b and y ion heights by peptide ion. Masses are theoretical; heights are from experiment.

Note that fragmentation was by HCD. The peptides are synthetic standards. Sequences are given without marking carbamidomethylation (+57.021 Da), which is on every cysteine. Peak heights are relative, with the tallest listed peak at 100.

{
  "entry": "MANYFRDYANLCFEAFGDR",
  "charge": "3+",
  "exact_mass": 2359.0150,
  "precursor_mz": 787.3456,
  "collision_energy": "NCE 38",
  "mz_array": [175.119, 841.384, 565.273, 694.315, 1246.531, 1001.415, 494.236, 317.128, 347.167, 203.085, 898.382, 898.388, 1132.488, 1061.451, 1114.499, 783.361, 290.146, 1228.542],
  "intensity_array": [100, 86, 84, 70, 50, 47, 41, 29, 26, 22, 22, 22, 22, 13, 12, 11, 9, 9],
  "assignment": ["y1", "y7", "y5", "y6", "b10", "y8", "y4", "b3", "y3", "b2", "b14²⁺", "b7", "b9", "b8", "y9", "b6", "y2", "y10"]
}

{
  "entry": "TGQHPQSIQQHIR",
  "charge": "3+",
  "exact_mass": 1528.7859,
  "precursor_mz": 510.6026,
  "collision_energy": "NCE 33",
  "mz_array": [553.807, 681.379, 553.320, 175.119, 622.336, 425.262, 424.194, 736.337, 159.076, 849.421, 288.203, 881.495, 649.305, 368.672],
  "intensity_array": [100, 75, 64, 57, 52, 44, 39, 34, 29, 25, 23, 21, 20, 15],
  "assignment": ["y9²⁺", "y5", "y4", "y1", "y10²⁺", "y3", "b4", "b7", "b2", "b8", "y2", "y7", "b6", "b7²⁺"]
}

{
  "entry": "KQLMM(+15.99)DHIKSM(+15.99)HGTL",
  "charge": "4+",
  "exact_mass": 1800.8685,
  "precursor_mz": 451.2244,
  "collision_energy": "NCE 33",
  "mz_array": [132.102, 523.916, 557.599, 370.245, 233.150, 450.707, 501.285, 257.161, 763.348, 504.909, 577.785, 520.271, 716.823, 507.249, 395.200, 661.297, 251.146, 571.296, 789.392, 900.407, 381.200, 773.365, 558.598, 290.171],
  "intensity_array": [100, 14, 13, 12, 11, 9, 6, 6, 6, 5, 4, 4, 4, 3, 3, 3, 2, 2, 2, 2, 2, 1, 1, 1],
  "assignment": ["y1", "b13³⁺", "b14³⁺", "b3", "y2", "b7²⁺", "b4", "b2", "b6", "b12³⁺", "y10²⁺", "y9²⁺", "y12²⁺", "b8²⁺", "y7²⁺", "y6", "b4²⁺", "b9²⁺", "y7", "b7", "b9³⁺", "y13²⁺", "y14³⁺", "y3"]
}

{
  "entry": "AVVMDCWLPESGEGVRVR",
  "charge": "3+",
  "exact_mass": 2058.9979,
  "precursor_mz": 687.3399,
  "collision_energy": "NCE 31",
  "mz_array": [895.919, 830.399, 945.453, 772.886, 543.289, 171.113, 692.870, 599.831, 175.119, 270.181, 1085.570, 430.241, 859.474, 586.378, 772.442, 988.517],
  "intensity_array": [100, 89, 84, 79, 73, 49, 34, 30, 27, 23, 17, 12, 7, 6, 5, 5],
  "assignment": ["y15²⁺", "y14²⁺", "y16²⁺", "y13²⁺", "y10²⁺", "b2", "y12²⁺", "y11²⁺", "y1", "b3", "y10", "y8²⁺", "y8", "y5", "y7", "y9"]
}

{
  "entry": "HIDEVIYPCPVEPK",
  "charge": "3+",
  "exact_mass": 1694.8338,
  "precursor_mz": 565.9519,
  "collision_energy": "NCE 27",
  "mz_array": [707.372, 826.413, 413.710, 594.288, 569.329, 870.436, 244.166, 495.242, 989.476, 147.113, 729.360, 251.150, 435.721, 365.184, 354.190, 366.177, 472.277, 285.168, 297.648],
  "intensity_array": [100, 89, 77, 65, 45, 24, 24, 23, 11, 9, 9, 7, 3, 3, 3, 2, 2, 2, 2],
  "assignment": ["b6", "y7", "y7²⁺", "b5", "y5", "b7", "y2", "y8²⁺", "y8", "y1", "y6", "b2", "b7²⁺", "y6²⁺", "b6²⁺", "b3", "y4", "y5²⁺", "b5²⁺"]
}

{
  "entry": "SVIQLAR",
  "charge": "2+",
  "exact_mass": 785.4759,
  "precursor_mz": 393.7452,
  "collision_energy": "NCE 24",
  "mz_array": [600.383, 487.299, 187.108, 300.695, 359.240, 300.192, 246.156, 175.119, 350.229],
  "intensity_array": [100, 53, 35, 30, 28, 8, 6, 6, 2],
  "assignment": ["y5", "y4", "b2", "y5²⁺", "y3", "b3", "y2", "y1", "y6²⁺"]
}

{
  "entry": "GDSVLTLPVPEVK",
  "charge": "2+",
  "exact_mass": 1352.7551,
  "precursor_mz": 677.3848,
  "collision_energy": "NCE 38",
  "mz_array": [472.277, 668.398, 246.181, 260.088, 882.529, 781.482, 995.614, 147.113, 173.056, 359.156, 571.345, 375.224, 573.288, 686.372, 334.703],
  "intensity_array": [100, 36, 25, 18, 11, 9, 7, 5, 5, 4, 3, 3, 1, 1, 1],
  "assignment": ["y4", "y6", "y2", "b3", "y8", "y7", "y9", "y1", "b2", "b4", "y5", "y3", "b6", "b7", "y6²⁺"]
}

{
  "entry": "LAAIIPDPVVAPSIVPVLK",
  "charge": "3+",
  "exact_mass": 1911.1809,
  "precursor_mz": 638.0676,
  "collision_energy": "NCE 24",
  "mz_array": [852.555, 426.781, 890.535, 369.250, 923.592, 715.935, 482.334, 185.128, 1022.661, 462.300, 456.318, 772.477, 609.895, 147.113, 256.166, 791.466],
  "intensity_array": [100, 73, 34, 29, 22, 21, 20, 17, 16, 15, 13, 12, 12, 11, 10, 10],
  "assignment": ["y8", "y8²⁺", "b9", "b4", "y9", "y14²⁺", "b5", "b2", "y10", "y9²⁺", "y4", "y15²⁺", "y12²⁺", "y1", "b3", "b8"]
}

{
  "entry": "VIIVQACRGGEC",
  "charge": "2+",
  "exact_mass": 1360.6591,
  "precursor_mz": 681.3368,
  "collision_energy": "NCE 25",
  "mz_array": [937.361, 213.160, 326.244, 1036.430, 809.303, 1149.514, 179.048, 738.266, 575.261, 1183.625, 425.312, 518.719, 940.540, 469.184, 578.235, 1054.583, 624.408, 553.371, 422.134, 308.091, 997.561, 631.803, 784.439, 592.316, 365.113, 1262.598],
  "intensity_array": [100, 99, 82, 81, 65, 57, 39, 38, 32, 27, 24, 16, 14, 13, 11, 11, 10, 9, 8, 4, 4, 4, 2, 2, 2, 1],
  "assignment": ["y8", "b2", "b3", "y9", "y7", "y10", "y1", "y6", "y10²⁺", "b11", "b4", "y9²⁺", "b8", "y8²⁺", "y5", "b10", "b6", "b5", "y4", "y2", "b9", "y11²⁺", "b7", "b11²⁺", "y3", "y11"]
}

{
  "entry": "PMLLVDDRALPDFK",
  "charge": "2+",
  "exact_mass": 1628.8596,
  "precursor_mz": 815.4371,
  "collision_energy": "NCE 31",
  "mz_array": [294.181, 506.261, 506.268, 229.101, 342.185, 1124.613, 1336.693, 1175.605, 1288.690, 455.269, 147.113, 1076.537, 1401.774, 961.510, 701.390, 669.364, 846.483, 766.911, 784.391, 668.850, 1011.529, 554.337, 562.810, 1532.814, 1483.761, 644.848, 940.492, 409.208, 619.345, 742.384, 690.382],
  "intensity_array": [100, 67, 67, 64, 58, 51, 50, 31, 23, 22, 21, 21, 18, 18, 17, 13, 12, 8, 8, 7, 6, 6, 5, 5, 5, 5, 4, 4, 4, 3, 3],
  "assignment": ["y2", "y4", "b9²⁺", "b2", "b3", "b10", "b12", "y10", "y11", "b4", "y1", "y9", "y12", "y8", "y12²⁺", "b6", "y7", "y13²⁺", "b7", "b12²⁺", "b9", "b5", "b10²⁺", "y13", "b13", "y11²⁺", "b8", "y3", "y5", "b13²⁺", "y6"]
}

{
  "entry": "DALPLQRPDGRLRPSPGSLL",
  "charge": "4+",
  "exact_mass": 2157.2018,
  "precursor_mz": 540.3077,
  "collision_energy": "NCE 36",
  "mz_array": [620.359, 576.846, 187.071, 658.053, 132.102, 300.155, 638.682, 588.008, 676.376, 245.186, 681.732, 550.313, 682.886, 486.292, 1006.532, 609.671, 670.377, 510.292, 446.256, 891.505, 548.335, 939.562, 507.627, 824.966, 881.508, 529.302, 794.452, 397.208, 573.324],
  "intensity_array": [100, 40, 27, 23, 13, 5, 4, 3, 2, 2, 2, 1, 1, 1, 1, 1, 1, 1, 1, 1, 1, 1, 1, 1, 1, 1, 1, 1, 1],
  "assignment": ["y17³⁺", "y11²⁺", "b2", "y18³⁺", "y1", "b3", "b18³⁺", "y16³⁺", "b19³⁺", "y2", "y19³⁺", "y15³⁺", "y13²⁺", "y5", "b9", "b17³⁺", "y7", "b5", "b8²⁺", "b8", "y10²⁺", "y9", "y14³⁺", "y15²⁺", "y16²⁺", "b14³⁺", "b7", "b4", "y6"]
}